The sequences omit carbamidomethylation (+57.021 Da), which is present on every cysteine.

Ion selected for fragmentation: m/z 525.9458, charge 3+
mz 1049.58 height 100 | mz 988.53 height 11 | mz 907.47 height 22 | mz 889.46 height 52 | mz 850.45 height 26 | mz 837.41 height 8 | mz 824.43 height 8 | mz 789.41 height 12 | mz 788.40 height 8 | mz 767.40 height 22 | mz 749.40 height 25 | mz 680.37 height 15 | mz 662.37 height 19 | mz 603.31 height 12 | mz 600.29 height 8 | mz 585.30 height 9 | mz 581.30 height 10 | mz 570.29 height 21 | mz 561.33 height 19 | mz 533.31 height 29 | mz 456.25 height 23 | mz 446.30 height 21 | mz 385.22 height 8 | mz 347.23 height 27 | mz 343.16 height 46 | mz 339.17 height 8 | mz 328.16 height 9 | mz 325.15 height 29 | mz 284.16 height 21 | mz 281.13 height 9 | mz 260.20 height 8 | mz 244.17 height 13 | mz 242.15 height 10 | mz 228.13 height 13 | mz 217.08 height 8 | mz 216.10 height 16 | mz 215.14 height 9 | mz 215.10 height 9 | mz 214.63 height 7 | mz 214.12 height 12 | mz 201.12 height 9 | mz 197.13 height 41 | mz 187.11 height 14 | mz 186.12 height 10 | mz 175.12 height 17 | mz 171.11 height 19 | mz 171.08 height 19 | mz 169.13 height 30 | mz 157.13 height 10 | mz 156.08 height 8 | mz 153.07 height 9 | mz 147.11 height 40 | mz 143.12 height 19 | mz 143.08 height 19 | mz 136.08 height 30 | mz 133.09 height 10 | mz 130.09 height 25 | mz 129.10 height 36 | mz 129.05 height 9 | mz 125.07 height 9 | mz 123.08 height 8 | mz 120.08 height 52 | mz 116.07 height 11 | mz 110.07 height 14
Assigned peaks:
| m/z | ion |
|---|---|
| 147.11 | y_1+ +K |
| 260.20 | y_2+ +L |
| 347.23 | y_3+ +S |
| 446.30 | y_4+ +V |
| 561.33 | y_5+ +D |
| 662.37 | y_6+ +T |
| 749.40 | y_7+ +S |
| 850.45 | y_8+ +T |
| 907.47 | y_9+ +G |
| 215.10 | b_2+ +(+26)-TS |
| 343.16 | b_3+ +Q |
| 456.25 | b_4+ +L |
| 570.29 | b_5+ +N |
| 129.10 | y_1-H2O+ |
| 130.09 | y_1-NH3+ |
| 215.14 | y_4-NH3++ |
| 889.46 | y_9-H2O+ |
| 988.53 | y_10-H2O+ |
| 325.15 | b_3-H2O+ |
| 187.11 | a_2+ |
Proposed sequence: (+26)-TSQLNVGTSTDVSLK, 0.90
Error: +0.3 ppm; Explained intensity: 40%; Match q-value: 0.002; Observed mass: 1574.816 Da; Order not shown by the fragments: T1-S2

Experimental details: Organisms in this study: Homo sapiens and Mus musculus. Recorded for this sample: strain: C2 myotubes; material: myotube lysate pull-down eluate (gel band). The sample was digested using trypsin. Acquired on Q Exactive. The peak lists were processed by MaxQuant, which moves fragments of known charge to their 1+ m/z.